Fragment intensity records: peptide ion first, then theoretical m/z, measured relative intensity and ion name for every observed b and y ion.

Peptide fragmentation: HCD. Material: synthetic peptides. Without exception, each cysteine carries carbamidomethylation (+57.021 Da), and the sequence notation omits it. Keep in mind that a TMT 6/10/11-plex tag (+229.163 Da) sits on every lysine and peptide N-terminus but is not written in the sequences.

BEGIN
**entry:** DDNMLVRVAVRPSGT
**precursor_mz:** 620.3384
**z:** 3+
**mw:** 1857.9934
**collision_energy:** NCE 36
     peak_mz    Abundance   Annotation
--------------------------------------
     120.066         0.17           y1
     177.087         0.10           y2
     264.119         0.03           y3
     345.197         0.27           b1
     361.172         0.50           y4
     460.224         0.77           b2
     471.778         0.07        y9^2+
     517.273         0.13           y5
     521.312         0.10       y10^2+
     537.284         0.50        b7^2+
     574.267         0.90           b3
     577.854         0.10       y11^2+
     586.818         0.10        b8^2+
     616.341         0.23           y6
     622.337         0.40        b9^2+
     643.374         0.10       y12^2+
     671.871         0.37       b10^2+
     687.378         0.47           y7
     700.396         0.83       y13^2+
     705.307         1.00           b4
     749.922         0.07       b11^2+
     757.909         0.30       y14^2+
     786.447         0.50           y8
     818.392         0.47           b5
     917.460         0.10           b6
END

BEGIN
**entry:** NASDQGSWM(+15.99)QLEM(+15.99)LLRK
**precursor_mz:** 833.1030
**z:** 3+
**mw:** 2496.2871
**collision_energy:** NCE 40
     peak_mz    Abundance   Annotation
--------------------------------------
     266.692         0.02        y2^2+
     323.234         0.04        y3^2+
     344.213         0.51           b1
     376.276         0.55           y1
     379.776         0.09        y4^2+
     415.250         0.26           b2
     453.294         0.05        y5^2+
     502.282         0.22           b3
     532.377         0.06           y2
     617.309         1.00           b4
     638.386         0.04        y8^2+
     645.461         0.05           y3
     745.368         0.28           b5
     758.545         0.06           y4
     802.389         0.28           b6
     889.421         0.57           b7
     998.513         0.03       y14^2+
    1075.501         0.20           b8
    1077.548         0.03       y16^2+
    1222.536         0.02           b9
END

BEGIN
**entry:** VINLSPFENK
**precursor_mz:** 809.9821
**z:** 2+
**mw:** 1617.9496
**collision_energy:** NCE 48
     peak_mz    Abundance   Annotation
--------------------------------------
     329.239         1.00           b1
     376.276         0.16           y1
     442.323         0.30           b2
     490.319         0.13           y2
     556.366         0.39           b3
     619.361         0.05           y3
     669.450         0.07           b4
     756.482         0.04           b5
     766.430         0.02           y4
     863.482         0.07           y5
     950.514         0.02           y6
END

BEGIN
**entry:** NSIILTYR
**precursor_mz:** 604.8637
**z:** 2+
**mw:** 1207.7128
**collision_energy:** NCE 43
     peak_mz    Abundance   Annotation
--------------------------------------
     175.119         0.77           y1
     338.182         0.16           y2
     344.213         0.23           b1
     431.245         0.67           b2
     439.230         0.11           y3
     544.329         1.00           b3
     552.314         0.09           y4
     657.413         0.90           b4
     665.398         0.11           y5
     770.497         0.30           b5
     778.482         0.07           y6
     865.514         0.14           y7
     871.545         0.08           b6
END

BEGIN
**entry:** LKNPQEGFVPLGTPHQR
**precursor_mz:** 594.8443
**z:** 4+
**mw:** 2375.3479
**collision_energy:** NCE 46
     peak_mz    Abundance   Annotation
--------------------------------------
     175.119         0.21           y1
     220.622         0.05        y3^2+
     269.148         0.04        y4^2+
     303.178         0.09           y2
     343.254         0.09           b1
     350.760         0.14        b2^2+
     407.781         0.85        b3^2+
     440.236         0.11           y3
     456.308         0.07        b4^2+
     520.337         0.47        b5^2+
     537.289         0.32           y4
     584.858         0.55        b6^2+
     613.369         1.00        b7^2+
     638.337         0.04           y5
     686.903         0.19        b8^2+
     695.358         0.36           y6
     700.512         0.05           b2
     736.437         0.02        b9^2+
     808.442         0.17           y7
     814.555         0.13           b3
     905.495         0.30           y8
    1039.666         0.02           b5
    1168.709         0.01           b6
    1225.730         0.03           b7
END

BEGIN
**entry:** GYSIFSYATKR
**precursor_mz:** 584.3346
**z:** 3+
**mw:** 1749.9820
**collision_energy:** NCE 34
     peak_mz    Abundance   Annotation
--------------------------------------
     175.119         0.22           y1
     266.692         0.03        y2^2+
     287.192         0.04           b1
     317.216         0.02        y3^2+
     352.734         0.02        y4^2+
     434.266         0.02        y5^2+
     450.255         0.04           b2
     477.782         0.04        y6^2+
     537.287         0.16           b3
     551.316         0.04        y7^2+
     607.858         0.03        y8^2+
     633.424         0.02           y3
     650.371         0.24           b4
     651.374         0.14        y9^2+
     704.462         0.04           y4
     732.906         0.07       y10^2+
     788.942         0.19       b10^2+
     797.440         1.00           b5
     867.525         0.02           y5
     884.472         0.12           b6
     954.557         0.04           y6
    1101.625         0.02           y7
    1118.572         0.01           b8
END

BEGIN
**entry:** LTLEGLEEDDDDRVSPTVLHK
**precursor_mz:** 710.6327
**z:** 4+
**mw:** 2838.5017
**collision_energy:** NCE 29
     peak_mz    Abundance   Annotation
--------------------------------------
     257.171         0.69        y2^2+
     313.713         0.29        y3^2+
     343.254         0.07           b1
     363.247         0.07        y4^2+
     376.276         0.64           y1
     422.601         0.09        y9^3+
     444.302         0.07           b2
     460.944         0.11       y10^3+
     462.297         0.04        y6^2+
     499.286         0.07       y11^3+
     513.335         1.00           y2
     537.628         0.11       y12^3+
     557.386         0.09           b3
     575.970         0.02       y13^3+
     618.985         0.02       y14^3+
     626.419         0.29           y3
     633.398         0.04        y9^2+
     661.999         0.02       y15^3+
     686.429         0.18           b4
     690.912         0.04       y10^2+
     718.701         0.02       y17^3+
     725.487         0.07           y4
     743.450         0.36           b5
     748.425         0.02       y11^2+
     805.939         0.04       y12^2+
     822.085         0.04       b20^3+
     826.535         0.02           y5
     856.534         0.18           b6
     863.452         0.11       y13^2+
     865.918         0.04       b13^2+
     915.452         0.07       b14^2+
     927.973         0.13       y14^2+
     958.968         0.22       b15^2+
     985.577         0.09           b7
     992.495         0.16       y15^2+
    1058.018         0.53       b17^2+
    1077.547         0.04       y17^2+
    1107.552         0.51       b18^2+
    1114.619         0.02           b8
    1142.069         0.02       y18^2+
    1164.094         0.38       b19^2+
    1229.646         0.07           b9
    1344.673         0.04          b10
    1459.700         0.09          b11
    1574.727         0.04          b12
END

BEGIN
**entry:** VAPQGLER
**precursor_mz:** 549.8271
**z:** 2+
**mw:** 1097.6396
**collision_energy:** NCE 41
     peak_mz    Abundance   Annotation
--------------------------------------
     175.119         1.00           y1
     304.162         0.06           y2
     329.239         0.62           b1
     350.193         0.02        y6^2+
     400.276         0.84           b2
     417.246         0.03           y3
     474.267         0.11           y4
     497.328         0.03           b3
     602.326         0.05           y5
     625.387         0.20           b4
     682.409         0.63           b5
     699.378         0.48           y6
     770.416         0.55           y7
     795.493         0.14           b6
END

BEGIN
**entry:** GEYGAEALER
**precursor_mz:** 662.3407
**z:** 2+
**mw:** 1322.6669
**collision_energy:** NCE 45
     peak_mz    Abundance   Annotation
--------------------------------------
     175.119         1.00           y1
     287.192         0.16           b1
     304.162         0.09           y2
     416.234         0.30           b2
     417.246         0.09           y3
     488.283         0.24           y4
     579.298         0.08           b3
     617.325         0.02           y5
     636.319         0.26           b4
     688.362         0.02           y6
     707.356         0.26           b5
     745.384         0.05           y7
     836.399         0.32           b6
     907.436         0.13           b7
     908.447         0.11           y8
    1020.520         0.01           b8
END

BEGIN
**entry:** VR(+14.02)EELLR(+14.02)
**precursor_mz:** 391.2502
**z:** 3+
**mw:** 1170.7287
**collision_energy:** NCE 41
     peak_mz    Abundance   Annotation
--------------------------------------
     189.135         1.00           y1
     250.181         0.07        b2^2+
     302.219         0.22           y2
     314.703         0.07        b3^2+
     329.239         0.18           b1
     379.224         0.31        b4^2+
     415.303         0.16           y3
     422.256         0.05        y6^2+
     435.766         0.03        b5^2+
     544.345         0.10           y4
     673.388         0.11           y5
     757.441         0.02           b4
END

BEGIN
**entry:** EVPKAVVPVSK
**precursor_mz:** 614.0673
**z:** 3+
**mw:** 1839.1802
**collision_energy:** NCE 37
     peak_mz    Abundance   Annotation
--------------------------------------
     330.218         0.07        y4^2+
     359.213         0.30           b1
     376.276         0.09           y1
     456.800         0.10        b4^2+
     458.281         0.28           b2
     463.308         0.28           y2
     492.318         0.43        b5^2+
     541.852         0.92        b6^2+
     562.376         0.08           y3
     591.387         0.75        b7^2+
     639.913         0.02        b8^2+
     643.434         0.01        y8^2+
     659.429         1.00           y4
     689.447         0.05        b9^2+
     691.960         0.32        y9^2+
     732.963         0.02       b10^2+
     741.495         0.11       y10^2+
     758.497         0.16           y5
     857.566         0.04           y6
     912.592         0.01           b4
     928.603         0.05           y7
     983.629         0.03           b5
    1082.697         0.04           b6
    1181.766         0.04           b7
END

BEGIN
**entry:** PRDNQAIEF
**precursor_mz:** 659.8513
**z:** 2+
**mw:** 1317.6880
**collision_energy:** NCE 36
     peak_mz    Abundance   Annotation
--------------------------------------
     166.086         0.21           y1
     295.129         0.02           y2
     356.701         0.18        b4^2+
     420.730         0.73        b5^2+
     456.248         1.00        b6^2+
     512.790         0.41        b7^2+
     577.312         0.36        b8^2+
     598.351         0.32           b3
     712.394         0.09           b4
     840.453         0.20           b5
     911.490         0.47           b6
    1024.574         0.12           b7
    1153.616         0.05           b8
END

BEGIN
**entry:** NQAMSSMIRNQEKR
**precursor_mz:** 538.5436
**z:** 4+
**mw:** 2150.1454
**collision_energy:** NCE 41
     peak_mz    Abundance   Annotation
--------------------------------------
     175.119         0.60           y1
     266.692         0.47        y2^2+
     331.213         0.03        y3^2+
     344.213         0.42           b1
     435.254         0.03        y8^3+
     452.264         0.10        y5^2+
     464.264         0.03        y9^3+
     472.272         1.00           b2
     493.275         0.05       y10^3+
     530.315         0.05        y6^2+
     532.377         0.09           y2
     536.955         0.05       y11^3+
     543.309         0.79           b3
     560.634         0.06       y12^3+
     586.857         0.03        y7^2+
     603.320         0.04       y13^3+
     624.823         0.04        b9^2+
     652.377         0.06        y8^2+
     659.685         0.21       b13^3+
     674.349         0.19           b4
     695.893         0.07        y9^2+
     739.409         0.29       y10^2+
     761.381         0.09           b5
     804.929         0.22       y11^2+
     810.395         0.16       b12^2+
     840.448         0.20       y12^2+
     848.413         0.10           b6
     904.477         0.10       y13^2+
     979.454         0.05           b7
END

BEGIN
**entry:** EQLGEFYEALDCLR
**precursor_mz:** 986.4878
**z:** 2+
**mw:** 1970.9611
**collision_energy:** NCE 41
     peak_mz    Abundance   Annotation
--------------------------------------
     175.119         0.47           y1
     288.203         0.09           y2
     359.213         0.72           b1
     448.234         1.00           y3
     487.271         0.70           b2
     563.261         0.10           y4
     600.355         0.21           b3
     657.377         0.20           b4
     676.345         0.07           y5
     747.382         0.31           y6
     786.419         0.57           b5
     876.424         0.08           y7
     933.488         0.43           b6
    1039.488         0.10           y8
    1096.551         0.14           b7
    1186.556         0.15           y9
    1225.594         0.16           b8
    1296.631         0.08           b9
    1315.599         0.04          y10
    1372.620         0.17          y11
    1409.715         0.01          b10
    1485.704         0.08          y12
    1524.742         0.04          b11
    1613.763         0.06          y13
    1797.857         0.02          b13
END